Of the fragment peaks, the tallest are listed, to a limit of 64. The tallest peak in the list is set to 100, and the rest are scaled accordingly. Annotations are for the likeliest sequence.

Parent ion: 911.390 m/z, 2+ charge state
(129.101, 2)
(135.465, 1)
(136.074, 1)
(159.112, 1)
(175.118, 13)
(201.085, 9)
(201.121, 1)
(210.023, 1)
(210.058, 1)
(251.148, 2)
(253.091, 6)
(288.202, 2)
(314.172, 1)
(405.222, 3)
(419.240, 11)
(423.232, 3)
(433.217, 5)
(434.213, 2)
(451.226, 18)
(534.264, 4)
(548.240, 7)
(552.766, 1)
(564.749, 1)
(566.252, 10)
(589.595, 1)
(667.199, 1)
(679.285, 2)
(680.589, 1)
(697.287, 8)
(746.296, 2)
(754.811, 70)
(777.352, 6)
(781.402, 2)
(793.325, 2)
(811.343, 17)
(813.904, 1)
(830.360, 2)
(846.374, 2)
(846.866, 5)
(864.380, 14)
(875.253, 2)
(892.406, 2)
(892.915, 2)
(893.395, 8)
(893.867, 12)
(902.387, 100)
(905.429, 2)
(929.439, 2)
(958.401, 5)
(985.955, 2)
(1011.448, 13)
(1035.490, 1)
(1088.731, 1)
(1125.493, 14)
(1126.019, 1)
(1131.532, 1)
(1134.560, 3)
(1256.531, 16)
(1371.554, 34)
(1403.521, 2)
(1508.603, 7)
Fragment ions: 175.118 [y(1) +R]; 288.202 [y(2) +I]; 419.240 [y(3) +M]; 534.264 [y(4) +D]; 777.352 [y(6) +NE]; 864.380 [y(7) +S]; 1011.448 [y(8) +F]; 1125.493 [y(9) +N]; 1256.531 [y(10) +M]; 1371.554 [y(11) +D]; 1508.603 [y(12) +H]; 754.811 [y(12)^2+]; 846.866 [y(14)^2+ +AI]; 201.085 [b(2) +EA]; 314.172 [b(3) +I]; 451.226 [b(4) +H]; 566.252 [b(5) +D]; 697.287 [b(6) +M]; 811.343 [b(7) +N]; 958.401 [b(8) +F]; 1403.521 [b(12)]; 846.374 [y(7)-H2O]; 746.296 [y(12)-NH3^2+]; 433.217 [b(4)-H2O]; 548.240 [b(5)-H2O]; 679.285 [b(6)-H2O]; 793.325 [b(7)-H2O]; 423.232 [a(4)]; 902.387 [parent-H2O^2+]; 251.148 [internal IH]; 253.091 [internal HD]
First choice: EAIHDMNFSNEDMIR [firm]
Mods: none
Elemental formula: C75H116N22O27S2
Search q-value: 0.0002
Neutral mass: 1820.765 Da
Order not shown by the fragments: N10-E11

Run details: Taxonomy: Homo sapiens. Protease for the digest: trypsin. Data were collected on Q Exactive.